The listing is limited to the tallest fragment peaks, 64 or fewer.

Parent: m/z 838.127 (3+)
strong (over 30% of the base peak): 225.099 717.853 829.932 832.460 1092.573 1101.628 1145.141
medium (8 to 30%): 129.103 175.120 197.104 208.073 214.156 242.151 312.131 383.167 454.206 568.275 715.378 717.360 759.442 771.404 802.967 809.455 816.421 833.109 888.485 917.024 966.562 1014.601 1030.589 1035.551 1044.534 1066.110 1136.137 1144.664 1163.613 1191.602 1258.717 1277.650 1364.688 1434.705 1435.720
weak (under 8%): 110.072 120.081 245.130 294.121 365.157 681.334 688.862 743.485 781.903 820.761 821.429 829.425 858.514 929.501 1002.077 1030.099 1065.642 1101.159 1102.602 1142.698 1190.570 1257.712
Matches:
1. SHSAAGAVIDFAKDKGVDLIVVGSR, probable, 90%
Modifications: none
Chemical formula: C110H182N32O35
Monoisotopic mass: 2511.3445 Da
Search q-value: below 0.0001
Organism: Nitratidesulfovibrio vulgaris
Order not shown by the fragments: S1-H2, G6-V8, I9-K13, G16-V17, L19-S24
Explained peaks: 175.120 -> y1, 743.485 -> y7, 858.514 -> y8, 1014.601 -> y10, 1142.698 -> y11, 1257.712 -> y12, 1030.099 -> y20(2+), 225.099 -> b2, 312.131 -> b3, 383.167 -> b4, 454.206 -> b5, 681.334 -> b8, 1136.137 -> y23-17(2+), 294.121 -> b3-18, 365.157 -> b4-18, 197.104 -> a2, 832.460 -> prec-17(3+), 110.072 -> Imm-H, 120.081 -> Imm-F, 1258.717 -> y12 isotope
Looks chimeric with: QIASNAGFEGSIVVER, 2+, precursor 838.94. Ions: 242.151 -> b2, 759.442 -> y7, 888.485 -> y8, 1035.551 -> y9, 1092.573 -> y10, 1163.613 -> y11, 1277.650 -> y12, 1364.688 -> y13, 1435.720 -> y14

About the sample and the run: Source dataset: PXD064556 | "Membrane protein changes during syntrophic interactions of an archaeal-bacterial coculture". The study covers Nitratidesulfovibrio vulgaris str. Hildenborough and Methanococcus maripaludis S2. Recorded for this sample: material: whole cells; medium: CCMA medium, anaerobic, 37 °C; time: stationary phase. Proteins were digested with trypsin. The mass spectrometer used was Orbitrap Exploris 480, with HCD as the fragmentation method.